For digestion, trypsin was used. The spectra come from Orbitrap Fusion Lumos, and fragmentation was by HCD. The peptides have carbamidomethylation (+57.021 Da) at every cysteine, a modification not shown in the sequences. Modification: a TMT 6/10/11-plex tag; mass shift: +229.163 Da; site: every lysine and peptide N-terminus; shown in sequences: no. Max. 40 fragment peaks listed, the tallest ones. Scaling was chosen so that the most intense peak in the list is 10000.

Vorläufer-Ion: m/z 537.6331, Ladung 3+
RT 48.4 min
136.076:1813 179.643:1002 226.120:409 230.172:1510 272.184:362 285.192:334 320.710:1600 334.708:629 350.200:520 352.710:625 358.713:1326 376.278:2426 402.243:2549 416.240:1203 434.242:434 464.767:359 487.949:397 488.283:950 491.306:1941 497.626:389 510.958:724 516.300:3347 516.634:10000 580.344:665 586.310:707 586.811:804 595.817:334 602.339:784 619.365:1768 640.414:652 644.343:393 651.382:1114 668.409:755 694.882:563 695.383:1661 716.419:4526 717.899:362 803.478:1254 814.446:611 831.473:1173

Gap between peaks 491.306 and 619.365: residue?
Observed 128.059, residue mass 128.059, matched to glutamine (Q).

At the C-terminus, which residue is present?
Lysine, i.e. K.

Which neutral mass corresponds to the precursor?
1609.877 Da, where the mass equals 3 times (m/z − 1.00728).

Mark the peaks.
y4 716.419
precursor-CH4SO^3 516.300
y1 376.278
y2 491.306
imm Y 136.076
y3 619.365
tag ion 230.172
y4^2 358.713
b5-CH4SO 831.473
y3-NH3 602.339
b4-CH4SO 668.409
y4-NH3^2 350.200
b3-NH3 644.343

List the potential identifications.
1. RM(+15.99)QAYPQDK, probability 99%

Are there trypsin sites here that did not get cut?
Yes, 1; the enzyme did not cut after R1.

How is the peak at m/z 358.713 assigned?
At m/z 358.713 the ion is y4^2, which denotes the last 4 residues (PQDK), charge 2+.

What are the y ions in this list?
y1, y2, y3 and y4.

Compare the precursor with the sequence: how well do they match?
The calculated value is m/z 537.6290, and the resulting error is +7.6 ppm.